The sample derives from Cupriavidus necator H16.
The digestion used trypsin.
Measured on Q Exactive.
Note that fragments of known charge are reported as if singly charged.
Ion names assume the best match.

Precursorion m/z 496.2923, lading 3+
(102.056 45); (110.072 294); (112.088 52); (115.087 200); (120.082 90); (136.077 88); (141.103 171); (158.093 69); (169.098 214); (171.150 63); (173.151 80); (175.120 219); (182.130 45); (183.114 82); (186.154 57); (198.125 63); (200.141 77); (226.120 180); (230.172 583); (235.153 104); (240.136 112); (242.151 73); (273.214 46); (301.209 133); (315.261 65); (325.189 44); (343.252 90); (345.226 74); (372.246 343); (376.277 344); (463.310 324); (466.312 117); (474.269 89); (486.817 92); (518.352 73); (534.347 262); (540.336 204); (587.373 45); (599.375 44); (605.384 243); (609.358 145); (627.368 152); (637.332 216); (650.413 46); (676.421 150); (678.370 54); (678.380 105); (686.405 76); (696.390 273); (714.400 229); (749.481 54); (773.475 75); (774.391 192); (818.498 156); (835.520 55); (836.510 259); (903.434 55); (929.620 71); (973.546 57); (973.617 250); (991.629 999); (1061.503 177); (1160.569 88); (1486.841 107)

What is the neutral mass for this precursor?
1485.855 Da, where the mass equals 3 times (m/z − 1.00728).

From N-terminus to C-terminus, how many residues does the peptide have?
Length: 12 residues.

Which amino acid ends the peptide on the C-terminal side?
It is lysine (K).

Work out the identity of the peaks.
mz,ion
376.277,y_1
463.310,y_2
534.347,y_3
605.384,y_4
676.421,y_5
773.475,y_6
474.269,y_8^2
301.209,b_1
372.246,b_2
540.336,b_4
627.368,b_5
714.400,b_6
587.373,y_4-H2O
609.358,b_5-H2O
696.390,b_6-H2O
273.214,a_1
599.375,a_5
686.405,a_6
240.136,internal-APA
230.172,tag ion

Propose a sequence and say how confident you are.
  (tmt)-AAPASSPAAASK(tmt) | 99%

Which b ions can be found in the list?
b1, b2, b4, b5 and b6.

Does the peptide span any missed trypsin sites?
None were missed.

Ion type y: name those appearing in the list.
y1, y2, y3, y4, y5, y6 and y8.

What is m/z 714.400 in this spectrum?
The peak at m/z 714.400 comes from b_6, that is, the first 6 residues (AAPASS), charge 1+.